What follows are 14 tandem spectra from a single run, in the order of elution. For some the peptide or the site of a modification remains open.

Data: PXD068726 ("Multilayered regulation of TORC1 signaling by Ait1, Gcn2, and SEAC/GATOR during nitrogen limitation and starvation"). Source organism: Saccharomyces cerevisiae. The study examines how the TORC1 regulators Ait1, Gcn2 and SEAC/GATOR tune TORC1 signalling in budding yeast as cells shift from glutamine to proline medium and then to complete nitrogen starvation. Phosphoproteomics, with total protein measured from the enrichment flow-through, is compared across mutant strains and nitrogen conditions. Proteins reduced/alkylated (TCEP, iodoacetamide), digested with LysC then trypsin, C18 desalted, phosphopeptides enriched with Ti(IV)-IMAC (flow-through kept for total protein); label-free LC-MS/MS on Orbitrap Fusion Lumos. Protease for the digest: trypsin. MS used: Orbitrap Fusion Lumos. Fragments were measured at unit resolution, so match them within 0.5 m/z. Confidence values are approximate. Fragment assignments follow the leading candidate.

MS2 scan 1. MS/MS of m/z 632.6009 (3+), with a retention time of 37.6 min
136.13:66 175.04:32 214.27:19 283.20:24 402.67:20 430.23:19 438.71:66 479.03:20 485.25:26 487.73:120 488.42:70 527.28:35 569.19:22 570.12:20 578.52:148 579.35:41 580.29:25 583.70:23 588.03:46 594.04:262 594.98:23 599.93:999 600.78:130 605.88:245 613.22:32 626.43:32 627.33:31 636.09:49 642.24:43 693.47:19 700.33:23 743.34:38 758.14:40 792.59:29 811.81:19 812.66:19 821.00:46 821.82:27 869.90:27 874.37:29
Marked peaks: 136.13 [immonium Y]; 175.04 [y1]; 283.20 [b3-H3PO4]; 402.67 [y7 2+]; 485.25 [y4-NH3]; 527.28 [b5-H3PO4]; 578.52 [y10 2+]; 599.93 [precursor-H3PO4 3+]; 613.22 [y5-NH3]; 636.09 [y11 2+]; 642.24 [b6-H3PO4]; 700.33 [y6-NH3]; 743.34 [b7-H3PO4]; 792.59 [y14-H3PO4 2+]; 811.81 [b15-H3PO4 2+]; 821.00 [y15-H3PO4 2+]; 869.90 [y15 2+]
Peptide: RGS(ph)EDDTYSSSQGNRR picked at isotope +1 (prob. 90%)

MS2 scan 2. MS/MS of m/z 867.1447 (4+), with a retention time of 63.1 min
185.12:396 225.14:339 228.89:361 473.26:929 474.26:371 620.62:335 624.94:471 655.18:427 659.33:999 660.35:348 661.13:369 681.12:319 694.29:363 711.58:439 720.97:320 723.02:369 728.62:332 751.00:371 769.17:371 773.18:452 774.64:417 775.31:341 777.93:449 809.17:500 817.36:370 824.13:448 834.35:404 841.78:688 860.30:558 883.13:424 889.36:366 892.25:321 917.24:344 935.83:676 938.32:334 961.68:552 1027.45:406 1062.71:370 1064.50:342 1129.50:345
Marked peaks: 225.14 [b2]; 473.26 [y4]; 474.26 [y4 M+1]; 659.33 [y6]; 660.35 [y6 M+1]; 720.97 [b13 2+]; 773.18 [y7]; 777.93 [b14 2+]; 860.30 [y8]; 961.68 [y9]; 1027.45 [b19 2+]; 1062.71 [y10]
Peptide: SHS(ph)HSAATRPTLNNINNTGM(ox)TTTTSNGEPNSR picked at isotope +1 (prob. 30%) / SHSHS(ph)AATRPTLNNINNTGM(ox)TTTTSNGEPNSR picked at isotope +1 (prob. 25%) / SHSHSAATRPT(ph)LNNINNTGM(ox)TTTTSNGEPNSR picked at isotope +1 (prob. 15%) / SHSHSAAT(ph)RPTLNNINNTGM(ox)TTTTSNGEPNSR picked at isotope +1 (prob. 15%)

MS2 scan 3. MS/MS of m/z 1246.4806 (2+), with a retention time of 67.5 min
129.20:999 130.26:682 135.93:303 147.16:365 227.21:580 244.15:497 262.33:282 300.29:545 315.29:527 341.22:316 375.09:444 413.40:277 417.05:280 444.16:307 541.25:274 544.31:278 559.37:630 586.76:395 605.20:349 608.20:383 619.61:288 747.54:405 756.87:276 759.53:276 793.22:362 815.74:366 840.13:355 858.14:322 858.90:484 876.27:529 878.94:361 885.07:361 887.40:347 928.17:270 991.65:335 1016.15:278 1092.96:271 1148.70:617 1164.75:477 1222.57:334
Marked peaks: 129.20 [y1-H2O]; 147.16 [y1]; 262.33 [y2]; 315.29 [b3]; 375.09 [y3]; 444.16 [b4]; 541.25 [b5-H2O]; 559.37 [b5]; 747.54 [y6]; 759.53 [b7 or b13-H3PO4 2+]; 876.27 [y7]; 991.65 [y8]
Peptide: SKVEDAEY(ph)ESS(ph)DDEDEKLDK picked at isotope +1 (prob. 35%) / SKVEDAEYES(ph)S(ph)DDEDEKLDK picked at isotope +1 (prob. 35%) / SKVEDAEY(ph)ES(ph)SDDEDEKLDK picked at isotope +1 (prob. 30%)

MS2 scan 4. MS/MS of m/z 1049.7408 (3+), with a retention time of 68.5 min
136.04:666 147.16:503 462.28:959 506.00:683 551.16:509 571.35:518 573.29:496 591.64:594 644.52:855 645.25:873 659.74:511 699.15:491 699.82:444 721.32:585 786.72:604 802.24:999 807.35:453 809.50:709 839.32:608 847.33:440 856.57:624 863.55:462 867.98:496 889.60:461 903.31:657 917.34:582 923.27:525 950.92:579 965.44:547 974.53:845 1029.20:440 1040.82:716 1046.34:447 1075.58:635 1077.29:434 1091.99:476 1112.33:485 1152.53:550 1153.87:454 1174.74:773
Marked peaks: 136.04 [immonium Y]; 147.16 [y1]; 644.52 [b5]; 807.35 [b6]; 974.53 [y9-H3PO4]; 1075.58 [y10-H3PO4]; 1152.53 [b11]
Peptide: DERNEYGSGSGNGSGSGSC(cam)DTATNDS(ph)DLEK picked at isotope +1 (prob. 75%) / DERNEYGSGSGNGSGSGSC(cam)DTAT(ph)NDSDLEK picked at isotope +1 (prob. 5%)

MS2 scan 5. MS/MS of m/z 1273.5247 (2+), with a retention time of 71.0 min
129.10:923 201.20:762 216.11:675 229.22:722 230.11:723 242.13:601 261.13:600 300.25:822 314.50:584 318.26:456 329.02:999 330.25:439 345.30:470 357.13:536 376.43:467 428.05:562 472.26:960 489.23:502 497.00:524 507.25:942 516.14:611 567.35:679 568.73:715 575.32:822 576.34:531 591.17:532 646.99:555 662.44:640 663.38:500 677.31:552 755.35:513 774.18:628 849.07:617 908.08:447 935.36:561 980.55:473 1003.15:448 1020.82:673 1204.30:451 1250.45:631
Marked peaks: 129.10 [y1-H2O]; 261.13 [y2]; 300.25 [b3]; 357.13 [y3-H2O]; 428.05 [b4]; 489.23 [y4]; 677.31 [y6]; 1250.45 [y11]
Peptide: ADIQSSTFTNDDDDDNNTSNNNK picked at isotope +1 (prob. 90%)

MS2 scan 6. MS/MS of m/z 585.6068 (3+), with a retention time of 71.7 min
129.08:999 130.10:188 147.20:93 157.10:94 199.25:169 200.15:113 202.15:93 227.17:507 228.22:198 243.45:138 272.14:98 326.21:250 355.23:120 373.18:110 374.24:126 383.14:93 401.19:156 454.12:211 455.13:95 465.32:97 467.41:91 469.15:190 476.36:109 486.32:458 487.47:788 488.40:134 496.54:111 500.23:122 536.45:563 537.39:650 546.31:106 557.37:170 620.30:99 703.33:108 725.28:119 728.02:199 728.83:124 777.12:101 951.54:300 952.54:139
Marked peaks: 157.10 [y1-H2O]; 202.15 [b2]; 486.32 [y4]; 557.37 [y5]; 728.02 [y14-H3PO4 2+]; 777.12 [y14 2+]
Peptide: SNGANRDSS(ph)DLAPTLR picked at isotope +1 (prob. 40%) / SNGANRDS(ph)SDLAPTLR picked at isotope +1 (prob. 20%)

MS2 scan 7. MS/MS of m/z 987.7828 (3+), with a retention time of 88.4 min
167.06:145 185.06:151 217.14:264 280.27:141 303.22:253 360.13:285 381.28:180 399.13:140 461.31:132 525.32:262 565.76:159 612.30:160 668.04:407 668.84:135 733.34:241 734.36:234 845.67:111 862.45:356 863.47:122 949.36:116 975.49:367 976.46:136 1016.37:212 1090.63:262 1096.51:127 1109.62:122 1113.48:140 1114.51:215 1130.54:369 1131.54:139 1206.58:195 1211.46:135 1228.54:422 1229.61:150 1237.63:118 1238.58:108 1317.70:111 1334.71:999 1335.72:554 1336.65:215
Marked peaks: 303.22 [y2]; 525.32 [b5-H2O]; 565.76 [b11-H3PO4 2+]; 612.30 [b6-H3PO4]; 668.04 [y11 2+]; 733.34 [y6]; 862.45 [y7]; 863.47 [y7 M+1]; 975.49 [y8]; 976.46 [y8 M+1]; 1090.63 [y9]; 1096.51 [b10-H2O]; 1114.51 [b10]; 1130.54 [b11-H3PO4]; 1131.54 [b11-H3PO4 M+1]; 1211.46 [b11-NH3]; 1228.54 [b11]; 1229.61 [b11 M+1]; 1237.63 [y10]; 1238.58 [y10 M+1]; 1317.70 [y11-NH3]; 1334.71 [y11]; 1335.72 [y11 M+1]
Peptide: NRANSS(ph)TSSENPSLTPFDIESNNDRK picked at isotope +1 (prob. 25%) / NRANS(ph)STSSENPSLTPFDIESNNDRK picked at isotope +1 (prob. 25%) / NRANSSTS(ph)SENPSLTPFDIESNNDRK picked at isotope +1 (prob. 15%) / NRANSST(ph)SSENPSLTPFDIESNNDRK picked at isotope +1 (prob. 15%)

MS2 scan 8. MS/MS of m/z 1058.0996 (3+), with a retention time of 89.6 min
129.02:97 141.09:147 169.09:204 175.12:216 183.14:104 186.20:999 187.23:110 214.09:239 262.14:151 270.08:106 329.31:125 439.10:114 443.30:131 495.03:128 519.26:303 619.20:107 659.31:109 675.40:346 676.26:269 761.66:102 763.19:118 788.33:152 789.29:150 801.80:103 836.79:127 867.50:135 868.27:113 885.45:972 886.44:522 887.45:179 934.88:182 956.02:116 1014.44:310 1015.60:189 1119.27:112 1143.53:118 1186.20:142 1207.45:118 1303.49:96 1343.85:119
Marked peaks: 175.12 [y1]; 186.20 [a2]; 214.09 [b2]; 262.14 [y2]; 443.30 [y8 2+]; 519.26 [y4]; 675.40 [y6]; 788.33 [y7]; 836.79 [y15 2+]; 867.50 [y8-H2O]; 885.45 [y8]; 886.44 [y8 M+1]; 1014.44 [y9]; 1015.60 [y9 M+1]; 1143.53 [y10]; 1207.45 [y21-H3PO4 2+]
Peptide: NVDSDEYENHES(ph)DPTSEEEPLGVQESR picked at isotope +1 (prob. 35%) / NVDSDEYENHESDPTS(ph)EEEPLGVQESR picked at isotope +1 (prob. 25%) / NVDSDEYENHESDPT(ph)SEEEPLGVQESR picked at isotope +1 (prob. 15%) / NVDS(ph)DEYENHESDPTSEEEPLGVQESR picked at isotope +1 (prob. 10%)

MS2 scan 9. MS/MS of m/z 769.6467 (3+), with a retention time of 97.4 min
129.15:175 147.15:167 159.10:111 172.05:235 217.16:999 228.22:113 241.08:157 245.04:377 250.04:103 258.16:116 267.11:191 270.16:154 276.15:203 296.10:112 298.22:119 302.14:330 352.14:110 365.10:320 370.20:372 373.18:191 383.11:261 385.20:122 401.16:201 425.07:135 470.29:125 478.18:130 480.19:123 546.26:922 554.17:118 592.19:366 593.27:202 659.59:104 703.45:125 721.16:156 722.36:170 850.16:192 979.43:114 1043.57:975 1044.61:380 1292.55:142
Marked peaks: 147.15 [y1]; 217.16 [a2]; 245.04 [b2]; 258.16 [y2-H2O or b5 2+]; 276.15 [y2]; 302.14 [b3]; 373.18 [a4 or y3-H2O]; 383.11 [b4-H2O]; 401.16 [b4]; 554.17 [b10-H2O 2+]; 592.19 [y5]; 721.16 [y6]; 850.16 [y7]; 979.43 [y8]
Peptide: MIGVLNNSS(ph)ESDEEESNDEK picked at isotope +1 (prob. 30%) / MIGVLNNSSES(ph)DEEESNDEK picked at isotope +1 (prob. 30%) / MIGVLNNS(ph)SESDEEESNDEK picked at isotope +1 (prob. 25%)

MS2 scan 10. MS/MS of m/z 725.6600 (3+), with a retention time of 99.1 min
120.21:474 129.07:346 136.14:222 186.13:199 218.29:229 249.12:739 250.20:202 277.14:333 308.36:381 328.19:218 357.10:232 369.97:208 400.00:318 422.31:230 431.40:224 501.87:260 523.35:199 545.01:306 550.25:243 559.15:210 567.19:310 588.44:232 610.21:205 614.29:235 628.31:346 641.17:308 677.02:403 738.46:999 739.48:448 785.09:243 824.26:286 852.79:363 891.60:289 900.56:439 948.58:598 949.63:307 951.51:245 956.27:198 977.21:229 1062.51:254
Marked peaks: 120.21 [immonium F]; 129.07 [y1-H2O]; 218.29 [y2]; 249.12 [a2]; 277.14 [b2]; 369.97 [y7 2+]; 431.40 [y4]; 545.01 [b9 2+]; 641.17 [y6]; 738.46 [y7]; 739.48 [y7 M+1]; 900.56 [y17-H3PO4 2+]; 948.58 [y9]
Peptide: FEGS(ph)DDDENHPLPPLNVAK picked at isotope +1 (prob. 90%)

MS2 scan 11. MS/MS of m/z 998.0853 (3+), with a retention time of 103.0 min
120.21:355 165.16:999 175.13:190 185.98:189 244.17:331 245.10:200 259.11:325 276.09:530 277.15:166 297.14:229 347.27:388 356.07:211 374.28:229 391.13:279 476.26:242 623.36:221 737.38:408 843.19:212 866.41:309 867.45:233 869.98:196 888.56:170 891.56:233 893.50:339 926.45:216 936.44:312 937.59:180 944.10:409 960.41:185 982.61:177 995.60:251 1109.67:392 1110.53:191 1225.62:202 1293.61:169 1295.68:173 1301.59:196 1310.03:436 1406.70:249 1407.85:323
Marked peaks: 120.21 [immonium F]; 175.13 [y1]; 259.11 [b2-NH3 or y2-NH3]; 276.09 [y2 or b2]; 347.27 [y3]; 391.13 [b3]; 476.26 [y4]; 623.36 [y5]; 737.38 [y6]; 866.41 [y7]; 944.10 [y16-H3PO4 2+]; 995.60 [y8]; 1109.67 [y9]; 1110.53 [y9 M+1]; 1293.61 [y11-H3PO4]; 1310.03 [b22-H3PO4 2+ or y22-H3PO4 2+]; 1406.70 [y12-H3PO4]
Peptide: FQDEEQTEHLTELS(ph)DNEENFEATR picked at isotope +1 (prob. 75%) / FQDEEQTEHLTELS(ph)DN(deam)EENFEATR (prob. 10%) / FQDEEQTEHLT(ph)ELSDNEENFEATR picked at isotope +1 (prob. 5%)

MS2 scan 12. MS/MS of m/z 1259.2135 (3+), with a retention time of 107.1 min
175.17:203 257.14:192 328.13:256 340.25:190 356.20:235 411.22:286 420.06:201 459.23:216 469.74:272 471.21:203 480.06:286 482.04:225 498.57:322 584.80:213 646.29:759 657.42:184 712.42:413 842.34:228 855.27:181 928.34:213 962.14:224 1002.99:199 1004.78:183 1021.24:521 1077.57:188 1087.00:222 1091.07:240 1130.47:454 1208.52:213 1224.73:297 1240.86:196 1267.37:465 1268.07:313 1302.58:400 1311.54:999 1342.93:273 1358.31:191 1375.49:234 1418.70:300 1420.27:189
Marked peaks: 175.17 [y1]; 356.20 [y3-H2O]; 471.21 [y4-NH3]; 584.80 [y10 2+]; 646.29 [y6]; 712.42 [b7-H3PO4]; 928.34 [b9-H3PO4]; 1021.24 [y18 2+ or y28-H2O 3+]; 1087.00 [y19 2+]; 1130.47 [y20 2+]; 1224.73 [y22 2+]; 1268.07 [y23 2+]; 1302.58 [y24-H2O 2+]; 1311.54 [y24 2+]; 1375.49 [y25 2+]; 1418.70 [b14-H3PO4]
Peptide: VAS(ph)EETLESQSSTSSMGIRPESSFN(deam)YEDASNQAR (prob. 85%)

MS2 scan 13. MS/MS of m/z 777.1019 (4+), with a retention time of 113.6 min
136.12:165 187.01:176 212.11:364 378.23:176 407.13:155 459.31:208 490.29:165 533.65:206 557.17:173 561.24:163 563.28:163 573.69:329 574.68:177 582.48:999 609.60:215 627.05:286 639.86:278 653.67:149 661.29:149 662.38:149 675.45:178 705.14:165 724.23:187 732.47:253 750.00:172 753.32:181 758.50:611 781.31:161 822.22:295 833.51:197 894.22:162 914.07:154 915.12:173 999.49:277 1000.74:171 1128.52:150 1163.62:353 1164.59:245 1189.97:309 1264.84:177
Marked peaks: 136.12 [immonium Y]; 459.31 [y3]; 582.48 [y10 2+]; 627.05 [y16 3+]; 639.86 [y11 2+]; 661.29 [y5]; 753.32 [y13 2+]; 758.50 [y6]; 822.22 [b7]; 914.07 [b15 2+]; 999.49 [b9-H3PO4 or b18-H3PO4 2+]; 1128.52 [b10-H3PO4]; 1163.62 [y10]; 1164.59 [y10 M+1]
Peptide: T(ph)LSNPNDFQEPNYLLDPGNHPSDHFR picked at isotope +1 (prob. 55%) / TLS(ph)NPNDFQEPNYLLDPGNHPSDHFR picked at isotope +1 (prob. 30%) / TLSNPNDFQEPNY(ph)LLDPGNHPSDHFR picked at isotope +1 (prob. 5%)

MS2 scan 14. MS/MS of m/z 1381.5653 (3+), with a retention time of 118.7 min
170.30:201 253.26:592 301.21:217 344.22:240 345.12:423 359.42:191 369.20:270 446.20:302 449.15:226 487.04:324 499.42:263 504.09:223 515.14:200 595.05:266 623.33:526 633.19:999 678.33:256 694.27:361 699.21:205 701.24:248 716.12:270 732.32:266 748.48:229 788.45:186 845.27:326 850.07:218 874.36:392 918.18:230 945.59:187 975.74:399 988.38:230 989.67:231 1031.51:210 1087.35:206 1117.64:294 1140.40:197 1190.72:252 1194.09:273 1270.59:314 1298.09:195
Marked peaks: 253.26 [b2]; 344.22 [y3-H2O]; 449.15 [y4]; 623.33 [b6]; 633.19 [y6]; 694.27 [b7]; 748.48 [y7]; 975.74 [y9]; 1117.64 [b21 2+ or y21-H2O 2+]; 1298.09 [y24 2+]
Peptide: DHEAAVAS(ph)VTAADNDDPMDIDDTDADTDAENLDPSSQSK picked at isotope +1 (prob. 30%) / DHEAAVASVTAADNDDPMDIDDTDADT(ph)DAENLDPSSQSK picked at isotope +1 (prob. 25%) / DHEAAVASVT(ph)AADNDDPMDIDDTDADTDAENLDPSSQSK picked at isotope +1 (prob. 20%) / DHEAAVASVTAADNDDPMDIDDT(ph)DADTDAENLDPSSQSK picked at isotope +1 (prob. 10%)